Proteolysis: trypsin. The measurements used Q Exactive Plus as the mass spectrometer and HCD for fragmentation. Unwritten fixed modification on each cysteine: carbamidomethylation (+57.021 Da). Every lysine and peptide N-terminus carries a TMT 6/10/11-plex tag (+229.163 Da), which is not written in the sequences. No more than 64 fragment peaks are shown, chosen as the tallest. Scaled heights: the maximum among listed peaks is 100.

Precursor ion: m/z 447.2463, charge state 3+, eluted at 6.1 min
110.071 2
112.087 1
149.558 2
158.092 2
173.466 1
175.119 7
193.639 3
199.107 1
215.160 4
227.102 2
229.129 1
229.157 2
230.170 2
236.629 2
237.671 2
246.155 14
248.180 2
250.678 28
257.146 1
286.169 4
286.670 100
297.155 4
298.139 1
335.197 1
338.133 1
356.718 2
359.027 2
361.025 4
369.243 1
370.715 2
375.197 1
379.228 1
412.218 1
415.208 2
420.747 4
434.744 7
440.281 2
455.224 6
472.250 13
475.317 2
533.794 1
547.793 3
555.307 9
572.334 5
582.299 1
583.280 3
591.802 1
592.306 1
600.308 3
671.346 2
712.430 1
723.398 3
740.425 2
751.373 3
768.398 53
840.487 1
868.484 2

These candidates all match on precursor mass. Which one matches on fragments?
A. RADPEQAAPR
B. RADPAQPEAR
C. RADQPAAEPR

Answer: B
Compare the matched b and y ions: 8 for A, 18 for B and 10 for C.

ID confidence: 0.99
Peak labels: 175.119: y1; 246.155: y2; 375.197: y3; 472.250: y4; 236.629: y4^2; 600.308: y5; 671.346: y6; 768.398: y7; 193.639: b1^2; 229.157: b2^2; 572.334: b3; 286.670: b3^2; 335.197: b4^2; 740.425: b5; 370.715: b5^2; 868.484: b6; 434.744: b6^2; 547.793: b8^2; 158.092: y1-NH3; 229.129: y2-NH3; 455.224: y4-NH3; 582.299: y5-H2O; 583.280: y5-NH3; 751.373: y7-NH3; 440.281: b2-NH3; 555.307: b3-NH3; 723.398: b5-NH3; 712.430: a5; 840.487: a6; 199.107: int. PE-CO; 227.102: int. PE; 297.155: int. PAQ; 298.139: int. PEA; 112.087: immonium R-NH3; 230.170: intact tag